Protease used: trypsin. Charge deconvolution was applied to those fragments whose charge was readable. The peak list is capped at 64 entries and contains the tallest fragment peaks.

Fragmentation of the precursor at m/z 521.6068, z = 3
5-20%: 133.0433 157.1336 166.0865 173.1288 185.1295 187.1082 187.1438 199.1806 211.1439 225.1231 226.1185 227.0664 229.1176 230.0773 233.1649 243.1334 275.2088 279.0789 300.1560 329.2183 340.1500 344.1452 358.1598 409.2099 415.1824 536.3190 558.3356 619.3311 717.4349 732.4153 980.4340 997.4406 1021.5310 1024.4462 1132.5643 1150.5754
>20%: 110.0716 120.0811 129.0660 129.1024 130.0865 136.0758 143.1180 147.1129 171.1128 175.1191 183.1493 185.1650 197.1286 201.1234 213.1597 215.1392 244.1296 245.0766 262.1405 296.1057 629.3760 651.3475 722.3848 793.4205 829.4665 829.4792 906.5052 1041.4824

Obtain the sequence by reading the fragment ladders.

The neutral mass calculated from the precursor m/z 521.6068 and charge 3+ is 1561.799 Da.

y series, reading in from the C-terminus, initial value water plus a proton (19.018):
y1 147.1129: +128.0951 = K
y2 275.2088: +128.0959 = K
y4 536.3190: +261.1102 = a gap, perhaps F + N
y5 651.3475: +115.0285 = D
y6 722.3848: +71.0373 = A
y7 793.4205: +71.0357 = A
y8 906.5052: +113.0847 = L/I
y9 1021.5310: +115.0258 = D
y10 1150.5754: +129.0444 = E
Final y -> MH+: 412.23 = a gap (residues unknown)

The b series goes from the N-terminus, and its starting value is a proton (1.007):
b2 243.1334: +242.1261 = a gap, perhaps E + L/I, or K + N
b3 300.1560: +57.0226 = G

From b 300.1560, y 1150.5754 and the neutral mass: 113.08 = L/I

Putting the steps together: <242.1261>GLEDLAAD<261.1102>KK. This is not a full sequence. L is written for L/I.

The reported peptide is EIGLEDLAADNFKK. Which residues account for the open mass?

- EI: calculated 242.127, observed 242.1261
- NF: calculated 261.111, observed 261.1102
The peptide's calculated mass is 1561.799 Da.

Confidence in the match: 99%
Peaks accounted for:
120.0811  immonium F
129.1024  y1-H2O
130.0865  y1-NH3
147.1129  y1
215.1392  a2
225.1231  b2-H2O
243.1334  b2
275.2088  y2
300.1560  b3
340.1500  LED-H2O internal
358.1598  LED internal
415.1824  GLED internal
536.3190  y4
651.3475  y5
722.3848  y6
793.4205  y7
906.5052  y8
1021.5310  y9
1132.5643  y10-H2O
1150.5754  y10